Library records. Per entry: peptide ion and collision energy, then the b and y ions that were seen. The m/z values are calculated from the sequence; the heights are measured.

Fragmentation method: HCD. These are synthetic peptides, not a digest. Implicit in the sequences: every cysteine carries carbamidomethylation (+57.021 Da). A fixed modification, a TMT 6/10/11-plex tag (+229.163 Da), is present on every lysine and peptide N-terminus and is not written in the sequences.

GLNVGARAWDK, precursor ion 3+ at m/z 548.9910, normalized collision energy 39
• Masse 287.192, Int. 15 b1
• Masse 376.276, Int. 100 y1
• Masse 400.276, Int. 19 b2
• Masse 449.277, Int. 41 b7 2+
• Masse 452.764, Int. 2 y5 2+
• Masse 484.796, Int. 6 b8 2+
• Masse 488.282, Int. 3 y6 2+
• Masse 491.303, Int. 54 y2
• Masse 514.319, Int. 59 b3
• Masse 516.793, Int. 7 y7 2+
• Masse 566.327, Int. 7 y8 2+
• Masse 577.835, Int. 8 b9 2+
• Masse 613.387, Int. 21 b4
• Masse 623.349, Int. 12 y9 2+
• Masse 635.349, Int. 87 b10 2+
• Masse 670.409, Int. 26 b5
• Masse 677.382, Int. 35 y3
• Masse 679.891, Int. 5 y10 2+
• Masse 741.446, Int. 15 b6
• Masse 748.419, Int. 35 y4
• Masse 1269.690, Int. 1 b10

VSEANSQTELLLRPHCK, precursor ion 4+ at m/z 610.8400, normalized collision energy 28
• Masse 329.239, Int. 4 b1
• Masse 376.276, Int. 4 y1
• Masse 384.901, Int. 2 y7 3+
• Masse 385.713, Int. 4 y4 2+
• Masse 416.271, Int. 4 b2
• Masse 422.595, Int. 5 y8 3+
• Masse 463.763, Int. 13 y5 2+
• Masse 465.609, Int. 3 y9 3+
• Masse 499.292, Int. 13 y10 3+
• Masse 520.305, Int. 44 y6 2+
• Masse 536.306, Int. 13 y2
• Masse 541.978, Int. 3 y11 3+
• Masse 545.313, Int. 28 b3
• Masse 570.989, Int. 9 y12 3+
• Masse 576.847, Int. 66 y7 2+
• Masse 609.003, Int. 2 y13 3+
• Masse 616.350, Int. 40 b4
• Masse 633.389, Int. 84 y8 2+
• Masse 697.911, Int. 64 y9 2+
• Masse 730.393, Int. 40 b5
• Masse 748.434, Int. 100 y10 2+
• Masse 770.418, Int. 4 y4
• Masse 812.464, Int. 14 y11 2+
• Masse 817.425, Int. 14 b6
• Masse 835.967, Int. 2 b13 2+
• Masse 855.980, Int. 6 y12 2+
• Masse 913.001, Int. 1 y13 2+
• Masse 945.484, Int. 8 b7
• Masse 1046.532, Int. 2 b8
• Masse 1175.574, Int. 2 b9

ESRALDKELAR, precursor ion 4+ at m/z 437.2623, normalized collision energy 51
• Masse 175.119, Int. 100 y1
• Masse 246.156, Int. 15 y2
• Masse 301.677, Int. 24 b3 2+
• Masse 337.195, Int. 5 b4 2+
• Masse 359.213, Int. 34 b1
• Masse 393.737, Int. 4 b5 2+
• Masse 423.274, Int. 3 y5 2+
• Masse 446.245, Int. 20 b2
• Masse 451.251, Int. 42 b6 2+
• Masse 463.279, Int. 31 y10 3+
• Masse 480.787, Int. 4 y6 2+
• Masse 488.283, Int. 14 y4
• Masse 537.329, Int. 3 y7 2+
• Masse 572.848, Int. 2 y8 2+
• Masse 602.346, Int. 15 b3
• Masse 901.494, Int. 9 b6

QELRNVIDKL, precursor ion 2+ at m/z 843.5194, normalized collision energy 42
• Masse 132.102, Int. 2 y1
• Masse 358.229, Int. 35 b1
• Masse 435.753, Int. 4 b5 2+
• Masse 485.288, Int. 3 b6 2+
• Masse 487.271, Int. 52 b2
• Masse 489.360, Int. 100 y2
• Masse 543.845, Int. 7 y7 2+
• Masse 599.343, Int. 27 b8 2+
• Masse 600.355, Int. 28 b3
• Masse 604.387, Int. 22 y3
• Masse 717.471, Int. 14 y4
• Masse 756.457, Int. 22 b4
• Masse 777.972, Int. 6 b9 2+
• Masse 816.539, Int. 7 y5
• Masse 870.500, Int. 11 b5
• Masse 930.582, Int. 12 y6
• Masse 969.568, Int. 6 b6
• Masse 1082.652, Int. 6 b7
• Masse 1086.683, Int. 3 y7
• Masse 1197.679, Int. 97 b8
• Masse 1199.767, Int. 3 y8
• Masse 1328.810, Int. 3 y9

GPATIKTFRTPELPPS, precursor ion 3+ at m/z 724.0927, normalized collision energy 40
• Masse 203.103, Int. 90 y2
• Masse 287.192, Int. 16 b1
• Masse 300.155, Int. 100 y3
• Masse 413.239, Int. 1 y4
• Masse 455.282, Int. 5 b3
• Masse 513.839, Int. 9 b6 2+
• Masse 556.329, Int. 10 b4
• Masse 564.363, Int. 7 b7 2+
• Masse 637.897, Int. 5 b8 2+
• Masse 669.413, Int. 3 b5
• Masse 715.948, Int. 6 b9 2+
• Masse 751.432, Int. 1 y11 2+
• Masse 766.472, Int. 3 b10 2+
• Masse 807.974, Int. 1 y12 2+
• Masse 814.998, Int. 2 b11 2+
• Masse 858.498, Int. 4 y13 2+
• Masse 879.519, Int. 50 b12 2+
• Masse 936.061, Int. 6 b13 2+
• Masse 942.543, Int. 1 y15 2+
• Masse 1144.600, Int. 1 y10